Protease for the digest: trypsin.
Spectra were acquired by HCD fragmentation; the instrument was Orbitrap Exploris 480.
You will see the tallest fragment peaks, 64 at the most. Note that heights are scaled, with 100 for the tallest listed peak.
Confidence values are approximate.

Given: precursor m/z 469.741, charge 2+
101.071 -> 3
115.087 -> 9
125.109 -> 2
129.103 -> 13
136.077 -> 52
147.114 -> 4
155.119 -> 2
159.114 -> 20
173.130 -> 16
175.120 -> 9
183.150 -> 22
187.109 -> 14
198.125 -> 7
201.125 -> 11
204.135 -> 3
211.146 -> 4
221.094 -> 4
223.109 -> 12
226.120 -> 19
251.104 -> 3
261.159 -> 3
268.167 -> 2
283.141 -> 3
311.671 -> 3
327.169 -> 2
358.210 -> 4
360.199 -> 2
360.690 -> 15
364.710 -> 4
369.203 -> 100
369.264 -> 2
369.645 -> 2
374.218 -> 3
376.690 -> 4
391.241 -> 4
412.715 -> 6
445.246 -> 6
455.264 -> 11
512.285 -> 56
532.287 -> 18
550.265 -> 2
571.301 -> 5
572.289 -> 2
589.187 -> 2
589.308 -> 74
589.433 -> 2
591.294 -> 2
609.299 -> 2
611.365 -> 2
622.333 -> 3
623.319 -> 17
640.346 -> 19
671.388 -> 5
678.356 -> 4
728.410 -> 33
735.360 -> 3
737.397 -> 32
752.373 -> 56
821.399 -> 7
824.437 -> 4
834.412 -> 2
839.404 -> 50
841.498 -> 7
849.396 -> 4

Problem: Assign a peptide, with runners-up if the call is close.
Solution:
1. VSYGSAQAR | 0.99

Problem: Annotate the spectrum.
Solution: 101.071 -> imm. Q, 136.077 -> imm. Y, 159.114 -> a2, 175.120 -> y1, 187.109 -> b2, 374.218 -> y3, 376.690 -> y7++, 532.287 -> y5, 571.301 -> y6-H2O, 589.308 -> y6, 752.373 -> y7, 821.399 -> y8-H2O, 839.404 -> y8
Likely also present: LSPQGPPGGK (2+, m/z 469.26): 147.114 -> y1, 201.125 -> b2, 204.135 -> y2, 261.159 -> y3, 358.210 -> y4, 455.264 -> y5, 512.285 -> y6, 640.346 -> y7, 737.397 -> y8